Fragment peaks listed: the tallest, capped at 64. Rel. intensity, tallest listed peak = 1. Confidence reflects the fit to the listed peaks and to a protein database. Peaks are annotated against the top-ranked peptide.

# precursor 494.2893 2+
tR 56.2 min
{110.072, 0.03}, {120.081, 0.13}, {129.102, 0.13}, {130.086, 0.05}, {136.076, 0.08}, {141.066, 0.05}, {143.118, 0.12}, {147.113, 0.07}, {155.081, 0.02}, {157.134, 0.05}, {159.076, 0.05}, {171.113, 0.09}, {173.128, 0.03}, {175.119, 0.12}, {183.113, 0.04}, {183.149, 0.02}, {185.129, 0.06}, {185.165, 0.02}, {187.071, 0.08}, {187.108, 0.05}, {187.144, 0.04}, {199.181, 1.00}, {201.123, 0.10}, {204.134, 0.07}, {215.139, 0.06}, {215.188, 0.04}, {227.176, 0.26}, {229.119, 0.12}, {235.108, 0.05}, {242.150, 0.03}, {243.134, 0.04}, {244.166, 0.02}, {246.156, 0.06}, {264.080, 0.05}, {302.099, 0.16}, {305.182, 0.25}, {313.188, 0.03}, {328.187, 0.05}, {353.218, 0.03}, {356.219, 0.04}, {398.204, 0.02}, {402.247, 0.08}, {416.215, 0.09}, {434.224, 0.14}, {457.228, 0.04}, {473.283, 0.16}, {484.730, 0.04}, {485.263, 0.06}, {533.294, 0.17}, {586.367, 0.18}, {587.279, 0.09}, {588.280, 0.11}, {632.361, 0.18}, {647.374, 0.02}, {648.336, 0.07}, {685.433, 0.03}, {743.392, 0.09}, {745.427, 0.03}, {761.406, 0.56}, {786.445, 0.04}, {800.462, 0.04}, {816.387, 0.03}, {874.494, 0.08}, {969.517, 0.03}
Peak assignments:
147.113,y1
204.134,y2
305.182,y3
434.224,y4
533.294,y5
632.361,y6
761.406,y7
874.494,y8
227.176,b2
356.219,b3
129.102,y1-18
130.086,y1-17
187.108,y2-17
416.215,y4-18
743.392,y7-18
199.181,a2
141.066,int. TG-18
159.076,int. TG
201.123,int. EV-28
215.139,int. IE-28
229.119,int. EV
243.134,int. IE
328.187,int. EVV
457.228,int. EVVE
Best match: LIEVVETGK [very high]
Precursor mass error: -0.8 ppm | Intensity explained: 61% | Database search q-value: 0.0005 | Measured neutral mass: 986.564 Da

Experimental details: The digest was prepared with trypsin. Instrument for these spectra: Q Exactive HF.